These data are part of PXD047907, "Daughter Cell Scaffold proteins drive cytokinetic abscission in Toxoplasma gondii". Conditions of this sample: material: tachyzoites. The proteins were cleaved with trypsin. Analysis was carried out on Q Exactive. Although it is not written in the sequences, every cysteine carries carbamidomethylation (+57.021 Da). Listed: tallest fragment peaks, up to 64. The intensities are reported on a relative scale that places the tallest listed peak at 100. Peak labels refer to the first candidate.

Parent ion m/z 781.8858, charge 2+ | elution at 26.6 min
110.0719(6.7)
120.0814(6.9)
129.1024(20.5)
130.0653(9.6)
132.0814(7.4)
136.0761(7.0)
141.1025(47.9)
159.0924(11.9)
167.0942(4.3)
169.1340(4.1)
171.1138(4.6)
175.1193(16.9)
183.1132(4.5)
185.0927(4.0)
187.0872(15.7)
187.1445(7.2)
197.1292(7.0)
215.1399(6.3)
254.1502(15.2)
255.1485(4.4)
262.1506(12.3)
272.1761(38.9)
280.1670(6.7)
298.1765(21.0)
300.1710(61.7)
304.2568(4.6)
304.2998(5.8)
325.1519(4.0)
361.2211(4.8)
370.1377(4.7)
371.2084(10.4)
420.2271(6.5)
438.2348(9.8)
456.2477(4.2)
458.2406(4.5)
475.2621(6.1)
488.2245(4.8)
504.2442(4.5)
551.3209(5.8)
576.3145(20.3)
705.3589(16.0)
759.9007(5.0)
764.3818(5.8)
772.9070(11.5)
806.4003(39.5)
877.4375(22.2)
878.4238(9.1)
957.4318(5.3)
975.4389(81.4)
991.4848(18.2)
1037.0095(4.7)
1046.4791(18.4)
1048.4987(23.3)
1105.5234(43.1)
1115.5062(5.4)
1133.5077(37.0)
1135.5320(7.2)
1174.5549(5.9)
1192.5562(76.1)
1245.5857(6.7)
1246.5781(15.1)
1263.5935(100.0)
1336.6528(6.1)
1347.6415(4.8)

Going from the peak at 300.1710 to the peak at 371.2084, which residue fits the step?
The gap equals 71.0374 and corresponds to alanine (A), which has a residue mass of 71.0371.

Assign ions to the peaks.
159.09 W immonium, 175.12 y1, 262.15 y2, 272.18 a2, 300.17 b2, 361.22 y3, 371.21 b3, 458.24 b4, 475.26 y4, 576.31 y5, 705.36 y6, 806.40 y7, 877.44 y8, 991.48 y9, 1048.50 y10, 1105.52 y11, 1174.55 y12-H2O, 1192.56 y12, 1245.59 y13-H2O, 1246.58 y13-NH3, 1263.59 y13

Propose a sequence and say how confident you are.
LWASGGNATETNVSR (very high, 99%)

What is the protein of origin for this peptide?
2OG-Fe(II) oxygenase family protein (TGGT1_204390, S7W369), residues 70 to 84.

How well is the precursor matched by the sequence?
The m/z should be 781.8815 in theory, so the error is +5.5 ppm.